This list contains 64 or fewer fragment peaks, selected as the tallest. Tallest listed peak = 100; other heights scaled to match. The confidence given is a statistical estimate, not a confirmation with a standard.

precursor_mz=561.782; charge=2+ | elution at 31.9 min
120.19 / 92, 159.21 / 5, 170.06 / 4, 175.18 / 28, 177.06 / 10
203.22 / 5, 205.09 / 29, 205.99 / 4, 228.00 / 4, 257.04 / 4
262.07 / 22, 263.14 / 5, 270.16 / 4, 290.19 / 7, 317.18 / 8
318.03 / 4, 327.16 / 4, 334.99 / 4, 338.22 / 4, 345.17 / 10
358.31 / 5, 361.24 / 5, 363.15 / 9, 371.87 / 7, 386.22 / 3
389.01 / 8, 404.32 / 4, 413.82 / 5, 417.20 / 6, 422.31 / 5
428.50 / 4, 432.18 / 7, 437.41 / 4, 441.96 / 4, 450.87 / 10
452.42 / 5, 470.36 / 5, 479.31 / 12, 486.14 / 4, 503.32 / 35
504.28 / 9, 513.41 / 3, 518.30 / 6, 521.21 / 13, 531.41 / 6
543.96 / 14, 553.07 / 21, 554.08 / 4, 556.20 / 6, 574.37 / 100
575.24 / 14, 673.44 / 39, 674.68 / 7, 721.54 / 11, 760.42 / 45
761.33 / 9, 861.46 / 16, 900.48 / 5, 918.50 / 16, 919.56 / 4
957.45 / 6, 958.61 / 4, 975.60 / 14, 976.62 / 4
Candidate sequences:
* FGGTSVANVDR (confidence 99%)
PTMs: none; Molecular formula: C47H75N15O17; Monoisotopic mass: 1121.5465 Da; Cleavages seen: 9 of 10; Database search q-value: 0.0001
Annotation:
y1	175.18
a2	177.06
b2	205.09
b3	262.07
y2	290.19
b4-H2O	345.17
b4	363.15
b5-H2O	432.18
y9-H2O^2	450.87
y10-H2O^2	479.31
y4	503.32
y4 M+1	504.28
b6-H2O	531.41
parent-H2O^2	553.07
y5	574.37
y5 M+1	575.24
y6	673.44
y7	760.42
y7 M+1	761.33
y8	861.46
y9-H2O	900.48
y9	918.50
y9 M+1	919.56
y10-H2O	957.45
y10-H2O M+1	958.61
y10	975.60
y10 M+1	976.62

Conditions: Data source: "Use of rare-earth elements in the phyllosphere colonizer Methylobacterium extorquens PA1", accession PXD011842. The material is from Methylorubrum extorquens PA1. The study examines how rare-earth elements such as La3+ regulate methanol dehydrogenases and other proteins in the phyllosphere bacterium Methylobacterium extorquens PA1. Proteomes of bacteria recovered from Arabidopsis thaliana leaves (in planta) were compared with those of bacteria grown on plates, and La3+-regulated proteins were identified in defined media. Sample conditions: strain: PA1; material: bacterial cells. The digest was prepared with trypsin. These are HCD spectra acquired on Orbitrap Fusion. Fragments were measured at unit resolution, so match them within 0.5 m/z.